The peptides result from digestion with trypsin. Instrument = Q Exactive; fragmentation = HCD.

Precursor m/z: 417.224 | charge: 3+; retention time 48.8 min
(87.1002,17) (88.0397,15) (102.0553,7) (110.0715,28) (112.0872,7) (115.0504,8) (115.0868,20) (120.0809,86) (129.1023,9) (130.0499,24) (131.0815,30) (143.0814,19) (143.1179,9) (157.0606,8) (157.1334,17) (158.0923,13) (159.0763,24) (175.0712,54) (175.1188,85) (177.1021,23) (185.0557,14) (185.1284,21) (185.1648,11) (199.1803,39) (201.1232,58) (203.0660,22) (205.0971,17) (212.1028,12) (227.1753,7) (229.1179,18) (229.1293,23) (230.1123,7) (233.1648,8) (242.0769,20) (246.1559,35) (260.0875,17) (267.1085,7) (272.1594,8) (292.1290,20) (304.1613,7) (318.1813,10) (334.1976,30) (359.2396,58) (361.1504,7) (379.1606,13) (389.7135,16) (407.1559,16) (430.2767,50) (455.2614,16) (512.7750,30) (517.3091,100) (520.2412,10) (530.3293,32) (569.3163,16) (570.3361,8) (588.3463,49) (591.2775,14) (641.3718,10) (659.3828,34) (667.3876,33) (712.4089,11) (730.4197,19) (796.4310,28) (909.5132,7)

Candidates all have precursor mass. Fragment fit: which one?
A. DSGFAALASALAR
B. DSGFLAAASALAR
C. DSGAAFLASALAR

DSGFLAAASALAR, option B.

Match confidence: almost certain
Peaks accounted for: 175.1188 is y1+, 246.1559 is y2+, 359.2396 is y3+, 430.2767 is y4+, 517.3091 is y5+, 588.3463 is y6+, 659.3828 is y7+, 730.4197 is y8+, 203.0660 is b2+, 260.0875 is b3+, 407.1559 is b4+, 520.2412 is b5+, 591.2775 is b6+, 158.0923 is y1-NH3+, 229.1293 is y2-NH3+, 570.3361 is y6-H2O+, 641.3718 is y7-H2O+, 712.4089 is y8-H2O+, 185.0557 is b2-H2O+, 242.0769 is b3-H2O+, 88.0397 is a1+, 175.0712 is a2+, 379.1606 is a4+, 115.0868 is internal AA-CO, 131.0815 is internal AS-CO, 143.0814 is internal AA, 157.1334 is internal LA-CO, 159.0763 is internal AS, 177.1021 is internal GF-CO, 185.1284 is internal LA, 205.0971 is internal GF, 212.1028 is internal AAS-H2O, 230.1123 is internal AAS, 272.1594 is internal SAL, 292.1290 is internal SGF, 318.1813 is internal GFL, 112.0872 is immonium R-NH3, 120.0809 is immonium F
Looks chimeric with: ILDIEHLLER [z=3] - 227.1753 is b2+, 304.1613 is y2+, 530.3293 is y4+, 667.3876 is y5+, 796.4310 is y6+, 909.5132 is y7+